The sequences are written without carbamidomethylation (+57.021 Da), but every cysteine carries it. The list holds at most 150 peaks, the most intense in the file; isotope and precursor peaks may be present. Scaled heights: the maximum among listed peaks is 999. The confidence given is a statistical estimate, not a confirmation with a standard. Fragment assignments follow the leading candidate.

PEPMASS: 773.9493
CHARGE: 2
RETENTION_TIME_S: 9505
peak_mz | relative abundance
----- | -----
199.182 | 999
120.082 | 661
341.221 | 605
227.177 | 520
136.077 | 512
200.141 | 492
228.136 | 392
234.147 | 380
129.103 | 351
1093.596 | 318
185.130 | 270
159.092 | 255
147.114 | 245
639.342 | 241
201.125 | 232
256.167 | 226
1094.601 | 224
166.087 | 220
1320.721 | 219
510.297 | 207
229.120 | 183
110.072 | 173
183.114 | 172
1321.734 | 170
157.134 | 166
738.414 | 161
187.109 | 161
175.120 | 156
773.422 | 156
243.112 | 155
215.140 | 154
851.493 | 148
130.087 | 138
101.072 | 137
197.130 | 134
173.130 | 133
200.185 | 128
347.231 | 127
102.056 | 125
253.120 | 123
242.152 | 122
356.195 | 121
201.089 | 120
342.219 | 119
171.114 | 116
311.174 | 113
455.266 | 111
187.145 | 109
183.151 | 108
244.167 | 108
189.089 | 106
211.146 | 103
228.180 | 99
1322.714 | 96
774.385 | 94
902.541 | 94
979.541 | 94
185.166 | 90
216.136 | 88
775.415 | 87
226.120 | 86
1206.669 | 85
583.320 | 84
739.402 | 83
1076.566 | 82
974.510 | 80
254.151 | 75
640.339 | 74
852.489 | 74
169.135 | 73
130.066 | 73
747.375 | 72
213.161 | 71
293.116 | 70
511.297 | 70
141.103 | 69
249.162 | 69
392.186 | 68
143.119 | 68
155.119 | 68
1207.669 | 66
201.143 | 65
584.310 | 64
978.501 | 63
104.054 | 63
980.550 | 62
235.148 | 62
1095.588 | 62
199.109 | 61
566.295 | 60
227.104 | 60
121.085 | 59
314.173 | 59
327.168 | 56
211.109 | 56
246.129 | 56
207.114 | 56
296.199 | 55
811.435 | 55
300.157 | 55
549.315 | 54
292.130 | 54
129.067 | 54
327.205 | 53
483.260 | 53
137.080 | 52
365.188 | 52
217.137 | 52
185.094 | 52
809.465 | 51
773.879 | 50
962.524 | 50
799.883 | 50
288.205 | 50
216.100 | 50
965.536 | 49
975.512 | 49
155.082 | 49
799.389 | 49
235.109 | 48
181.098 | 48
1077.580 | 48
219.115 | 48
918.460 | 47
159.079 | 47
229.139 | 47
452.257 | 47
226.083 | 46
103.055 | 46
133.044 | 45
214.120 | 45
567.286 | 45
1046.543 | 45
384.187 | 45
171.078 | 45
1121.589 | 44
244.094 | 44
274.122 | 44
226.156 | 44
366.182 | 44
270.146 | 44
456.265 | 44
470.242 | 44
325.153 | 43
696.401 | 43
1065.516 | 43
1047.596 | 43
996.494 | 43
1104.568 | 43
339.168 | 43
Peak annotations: y1 = 147.11, y2 = 234.15, y3 = 347.23, y4 = 510.30, y5 = 639.34, y6 = 738.41, y7 = 851.49, y9 = 1093.60, y11 = 1320.72, b2 = 227.18, b3 = 341.22, y1-H2O = 129.10, y1-NH3 = 130.09, y2-H2O = 216.14, y8-NH3 = 962.52, y9-NH3 = 1076.57, a2 = 199.18, internal INQ = 356.20, internal VEY = 392.19, internal ININ = 455.27, internal NINQ = 470.24, imm(Q) = 101.07, imm(E) = 102.06, imm(Y) = 136.08, imm(Y) iso1 = 137.08, a2 iso1 = 200.19, b2 iso1 = 228.18, y2 iso1 = 235.15, y4 iso1 = 511.30, y7 iso1 = 852.49, y9 iso1 = 1094.60, y11 iso1 = 1321.73
ID: IININQLVEYISK
Confidence in the match: 99%
Modifications: none
Molecular formula: C71H119N17O21
Calculated monoisotopic mass: 1545.8766 Da
Mass error: +4.8 ppm
Bond coverage: 10 of 12
Protein: 3,4-dihydroxy-2-butanone 4-phosphate synthase (RIB3, Q5A3V6)
Location: 192-204
Species: Candida albicans
Precursor neutral mass: 1545.884 Da
Order not fixed by the main ion series: N5-Q6

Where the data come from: Source organism: Candida albicans. Sample conditions: material: isolated mitochondria; extract: FASP trypsin digest. Proteolysis was carried out with trypsin. Instrument: LTQ Orbitrap Elite, HCD.